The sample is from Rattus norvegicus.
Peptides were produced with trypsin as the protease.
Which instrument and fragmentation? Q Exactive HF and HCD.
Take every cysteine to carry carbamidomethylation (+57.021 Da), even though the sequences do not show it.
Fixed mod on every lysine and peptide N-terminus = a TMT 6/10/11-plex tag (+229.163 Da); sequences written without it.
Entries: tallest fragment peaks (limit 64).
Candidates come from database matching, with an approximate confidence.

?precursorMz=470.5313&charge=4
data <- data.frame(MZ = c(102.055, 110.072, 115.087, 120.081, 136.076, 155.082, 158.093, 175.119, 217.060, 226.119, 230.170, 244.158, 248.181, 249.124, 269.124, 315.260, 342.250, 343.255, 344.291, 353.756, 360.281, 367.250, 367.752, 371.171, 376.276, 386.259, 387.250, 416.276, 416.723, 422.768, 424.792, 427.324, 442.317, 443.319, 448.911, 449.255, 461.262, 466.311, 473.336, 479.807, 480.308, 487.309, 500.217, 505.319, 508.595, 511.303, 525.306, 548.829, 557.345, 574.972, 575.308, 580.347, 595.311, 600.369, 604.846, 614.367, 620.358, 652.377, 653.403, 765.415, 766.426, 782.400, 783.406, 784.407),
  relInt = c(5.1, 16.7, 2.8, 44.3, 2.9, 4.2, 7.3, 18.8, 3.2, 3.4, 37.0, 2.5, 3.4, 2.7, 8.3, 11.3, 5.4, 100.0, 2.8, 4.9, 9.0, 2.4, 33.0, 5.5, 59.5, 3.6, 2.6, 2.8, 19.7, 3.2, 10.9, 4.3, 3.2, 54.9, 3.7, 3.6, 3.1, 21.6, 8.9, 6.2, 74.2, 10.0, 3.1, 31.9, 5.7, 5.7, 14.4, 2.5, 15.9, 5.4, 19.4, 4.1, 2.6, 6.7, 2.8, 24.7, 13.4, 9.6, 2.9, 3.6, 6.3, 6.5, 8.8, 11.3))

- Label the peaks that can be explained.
  * 102.055 = imm(E)
* 120.081 = imm(F)
* 230.170 = whole tag
* 244.158 = y2-H2O^2
* 269.124 = int(PGN)
* 367.752 = b2^2
* 376.276 = y1
* 416.276 = b3^2
* 480.308 = b4^2
* 487.309 = y2-H2O
* 505.319 = y2
* 548.829 = b6-NH3^2
* 557.345 = b6^2
* 614.367 = b7^2
* 766.426 = y4

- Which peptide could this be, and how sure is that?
  FKPQPGNFEK
How sure: near certain
Close rivals: none found

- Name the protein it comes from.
  Sorting and assembly machinery component 50 homolog (Samm50, Q6AXV4), residues 177 to 186.

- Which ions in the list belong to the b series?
  b2, b3, b4, b6 and b7.

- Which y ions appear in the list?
  y1, y2 and y4.